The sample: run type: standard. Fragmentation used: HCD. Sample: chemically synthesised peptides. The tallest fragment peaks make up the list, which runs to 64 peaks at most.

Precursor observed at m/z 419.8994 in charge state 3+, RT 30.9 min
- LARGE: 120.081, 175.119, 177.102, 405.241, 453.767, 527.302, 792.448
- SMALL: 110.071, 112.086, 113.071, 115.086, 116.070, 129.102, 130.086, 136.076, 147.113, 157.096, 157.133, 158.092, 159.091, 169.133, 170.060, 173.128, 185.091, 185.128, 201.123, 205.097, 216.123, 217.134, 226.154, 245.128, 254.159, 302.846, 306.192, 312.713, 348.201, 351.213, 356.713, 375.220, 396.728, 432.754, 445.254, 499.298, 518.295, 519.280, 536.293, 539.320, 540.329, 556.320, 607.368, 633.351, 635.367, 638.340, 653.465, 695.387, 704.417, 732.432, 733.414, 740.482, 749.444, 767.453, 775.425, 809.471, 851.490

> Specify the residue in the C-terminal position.
Residue: arginine (R).

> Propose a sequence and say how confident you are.
1. GFFPPRGPQVR: 0.99

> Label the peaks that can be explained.
112.086: imm R-NH3
120.081: imm F
158.092: y1-NH3
175.119: y1
177.102: a2
205.097: b2
217.134: internal FP-CO
245.128: internal FP
254.159: internal PR
302.846: y8(3+)
348.201: y6-NH3(2+)
351.213: internal PPR
356.713: y6(2+)
396.728: y7-NH3(2+)
405.241: y7(2+)
445.254: y8-NH3(2+)
453.767: y8(2+)
499.298: y4
527.302: y9(2+)
536.293: internal PRGPQ
556.320: y5
633.351: internal PPRGPQ
635.367: internal PRGPQV
792.448: y7-NH3
809.471: y7